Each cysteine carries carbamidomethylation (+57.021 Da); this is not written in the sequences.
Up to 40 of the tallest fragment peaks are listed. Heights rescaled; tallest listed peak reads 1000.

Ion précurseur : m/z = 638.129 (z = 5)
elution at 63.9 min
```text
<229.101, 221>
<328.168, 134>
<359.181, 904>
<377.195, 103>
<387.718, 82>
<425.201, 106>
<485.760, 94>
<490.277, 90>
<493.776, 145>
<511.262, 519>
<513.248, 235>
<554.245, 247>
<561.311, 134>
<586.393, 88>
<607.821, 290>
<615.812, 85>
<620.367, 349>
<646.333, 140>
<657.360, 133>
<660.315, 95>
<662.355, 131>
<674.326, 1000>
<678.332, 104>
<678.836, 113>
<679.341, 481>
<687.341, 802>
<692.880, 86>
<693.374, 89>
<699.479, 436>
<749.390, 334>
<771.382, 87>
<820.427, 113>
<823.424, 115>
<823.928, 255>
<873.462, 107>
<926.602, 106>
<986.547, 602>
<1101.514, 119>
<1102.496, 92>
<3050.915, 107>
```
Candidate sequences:
- RKGMDTLALPMVANFPAPPTEEASTAIW(ox)R (prob. 40%)
- none of these (prob. 60%)
Observed mass: 3185.609 Da
Peak assignments: {"y2-H2O": 359.181, "y12²⁺": 687.341, "b9": 986.547, "y6": 749.390, "b11²⁺": 607.821, "internal PPTEE": 554.245, "internal PMVAN": 513.248, "b9²⁺": 493.776, "y4": 561.311, "internal PMV": 328.168, "b12²⁺": 657.360, "y5": 662.355, "b15²⁺": 823.424, "y7": 820.427, "y12-NH3²⁺": 678.836, "b8": 873.462, "internal PPTE": 425.201, "y12-H2O²⁺": 678.332, "y2": 377.195, "internal PMVANF": 660.315, "y3": 490.277, "y14²⁺": 771.382, "b13²⁺": 692.880}

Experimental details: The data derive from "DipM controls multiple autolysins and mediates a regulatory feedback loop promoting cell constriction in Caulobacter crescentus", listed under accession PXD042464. The biological material was derived from Caulobacter vibrioides. Conditions of this sample: strain: NA1000 derivative; material: cells; extract: anti-FLAG co-immunoprecipitation after formaldehyde crosslinking. Proteolysis: trypsin. The peptide ions were fragmented by HCD; the mass spectrometer was Q Exactive Plus.